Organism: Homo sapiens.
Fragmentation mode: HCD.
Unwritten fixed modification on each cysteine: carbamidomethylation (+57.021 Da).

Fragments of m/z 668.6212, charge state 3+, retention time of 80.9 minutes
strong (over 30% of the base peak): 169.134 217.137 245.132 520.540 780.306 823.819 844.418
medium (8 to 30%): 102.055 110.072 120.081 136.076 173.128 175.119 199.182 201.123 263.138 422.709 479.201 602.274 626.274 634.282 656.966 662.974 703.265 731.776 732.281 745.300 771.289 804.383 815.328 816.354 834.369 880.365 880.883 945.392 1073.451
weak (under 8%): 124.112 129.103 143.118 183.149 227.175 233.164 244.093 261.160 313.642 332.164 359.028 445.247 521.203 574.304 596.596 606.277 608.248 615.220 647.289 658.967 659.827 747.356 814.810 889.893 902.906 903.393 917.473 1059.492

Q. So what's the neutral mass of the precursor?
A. By the relation M = (m/z − 1.00728) × 3, M is 2002.842 Da.

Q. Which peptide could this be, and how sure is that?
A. LMLSPGSEEDEAHEGCSR, secure

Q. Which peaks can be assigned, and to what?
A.
- y14(2+), 780.306
- a2, 217.137
- b2, 245.132
- y15(2+), 823.819
- H immonium, 110.072
- y16(2+), 880.365
- y13(2+) iso1, 732.281
- y7, 816.354
- y13(2+), 731.776
- y6, 745.300
- y1, 175.119
- int(LS), 201.123
- E immonium, 102.055
- y12(2+), 703.265
- y4, 479.201
- y14-H2O(2+), 771.289
- y8, 945.392
- int(LS-CO), 173.128
- y5, 608.248
- int(PGSEED), 615.220
- int(MLS), 332.164
- b4, 445.247
- y15-H2O(2+), 814.810

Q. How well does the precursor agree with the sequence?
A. Calculation gives m/z 668.6193, hence an error of +2.8 ppm.

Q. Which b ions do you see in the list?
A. b2 and b4.

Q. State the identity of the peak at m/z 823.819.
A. m/z 823.819, ion y15(2+), the last 15 residues (SPGSEEDEAHEGCSR), charge 2+.